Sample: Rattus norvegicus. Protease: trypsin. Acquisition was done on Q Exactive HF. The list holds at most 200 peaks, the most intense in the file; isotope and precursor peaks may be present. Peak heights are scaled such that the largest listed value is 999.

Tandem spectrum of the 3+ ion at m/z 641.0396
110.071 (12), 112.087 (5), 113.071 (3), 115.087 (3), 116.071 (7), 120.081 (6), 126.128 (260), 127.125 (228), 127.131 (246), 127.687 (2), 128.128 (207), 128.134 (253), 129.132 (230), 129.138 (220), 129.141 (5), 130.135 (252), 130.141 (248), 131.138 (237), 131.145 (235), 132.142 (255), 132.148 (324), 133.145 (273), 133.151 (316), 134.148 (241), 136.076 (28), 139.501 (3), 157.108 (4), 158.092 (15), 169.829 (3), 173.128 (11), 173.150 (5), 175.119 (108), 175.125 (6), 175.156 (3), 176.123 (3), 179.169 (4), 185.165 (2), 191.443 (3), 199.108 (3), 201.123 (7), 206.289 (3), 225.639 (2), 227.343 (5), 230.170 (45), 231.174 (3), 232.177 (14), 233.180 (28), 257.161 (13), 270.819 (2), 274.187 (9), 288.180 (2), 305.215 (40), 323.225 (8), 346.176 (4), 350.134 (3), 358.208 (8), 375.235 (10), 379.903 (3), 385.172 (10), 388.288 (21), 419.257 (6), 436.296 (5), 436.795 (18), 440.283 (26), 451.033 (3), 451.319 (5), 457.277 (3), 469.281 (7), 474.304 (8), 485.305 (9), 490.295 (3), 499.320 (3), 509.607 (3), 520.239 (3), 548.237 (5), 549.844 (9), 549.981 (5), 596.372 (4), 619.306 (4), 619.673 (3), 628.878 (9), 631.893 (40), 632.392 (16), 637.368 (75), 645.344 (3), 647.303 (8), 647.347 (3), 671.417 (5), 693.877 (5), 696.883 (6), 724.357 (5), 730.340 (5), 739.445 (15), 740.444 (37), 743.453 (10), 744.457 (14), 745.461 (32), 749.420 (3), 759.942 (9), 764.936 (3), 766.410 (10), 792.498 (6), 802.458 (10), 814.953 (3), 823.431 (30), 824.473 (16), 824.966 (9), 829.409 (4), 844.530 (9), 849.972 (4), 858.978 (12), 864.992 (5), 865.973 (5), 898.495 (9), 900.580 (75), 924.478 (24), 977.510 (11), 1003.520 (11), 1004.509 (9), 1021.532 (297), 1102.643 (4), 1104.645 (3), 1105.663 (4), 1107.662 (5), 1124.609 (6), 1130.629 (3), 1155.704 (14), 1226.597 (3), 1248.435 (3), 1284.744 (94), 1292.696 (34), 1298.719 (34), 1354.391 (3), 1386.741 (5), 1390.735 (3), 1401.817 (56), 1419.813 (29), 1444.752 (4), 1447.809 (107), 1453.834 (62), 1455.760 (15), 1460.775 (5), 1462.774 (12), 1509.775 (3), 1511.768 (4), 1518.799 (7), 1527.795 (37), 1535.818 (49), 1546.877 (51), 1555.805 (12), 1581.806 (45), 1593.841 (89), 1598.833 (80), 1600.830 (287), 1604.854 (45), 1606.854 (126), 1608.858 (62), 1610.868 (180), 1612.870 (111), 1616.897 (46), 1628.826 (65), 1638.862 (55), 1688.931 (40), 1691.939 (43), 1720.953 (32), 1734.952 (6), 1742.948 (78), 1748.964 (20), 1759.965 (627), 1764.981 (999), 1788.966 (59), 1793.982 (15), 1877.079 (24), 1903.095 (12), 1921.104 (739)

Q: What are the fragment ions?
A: Imm-R-NH3 at 112.087 | reporter at 126.128 | reporter at 127.125 | reporter at 127.131 | reporter at 128.128 | reporter at 128.134 | reporter at 129.132 | reporter at 129.138 | reporter at 129.141 | reporter at 130.135 | reporter at 130.141 | reporter at 131.138 | reporter at 131.145 | reporter at 132.142 | reporter at 132.148 | reporter at 133.145 | reporter at 133.151 | reporter at 134.148 | Imm-Y at 136.076 | y1-H2O at 157.108 | y1-NH3 at 158.092 | y1 at 175.119 | y1 isotope at 176.123 | y2-NH3 at 257.161 | y2 at 274.187 | cleaved tag at 305.215 | y3-NH3 at 358.208 | y3 at 375.235 | a1 at 440.283 | y4-NH3 at 457.277 | y4 at 474.304 | b3 2+ at 499.320 | b4 2+ at 549.844 | y5 at 637.368 | b8-H2O 2+ at 764.936 | y6 at 766.410 | y7 at 823.431 | b9 2+ at 824.473 | b10-H2O 2+ at 864.992 | b2 at 900.580 | y8 at 924.478 | y9-H2O at 1003.520 | y9-NH3 at 1004.509 | y9 at 1021.532 | b5 at 1155.704 | b6 at 1284.744 | a7 at 1419.813 | b7 at 1447.809 | y10 at 1453.834 | b8 at 1546.877 | parent at 1921.104

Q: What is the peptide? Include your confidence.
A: (+304.21)-YK(+304.21)PTGEYVTVR [confident]

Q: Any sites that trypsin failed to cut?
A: No, none.

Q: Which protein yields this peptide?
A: STE20-related kinase adapter protein alpha (Strada, Q7TNZ6), residues 52 to 62.

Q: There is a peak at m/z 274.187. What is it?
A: The peak at m/z 274.187 comes from y2, that is, the last 2 residues (VR), charge 1+.

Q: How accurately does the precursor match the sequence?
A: Since the calculated m/z is 641.0395, the error works out to +0.2 ppm.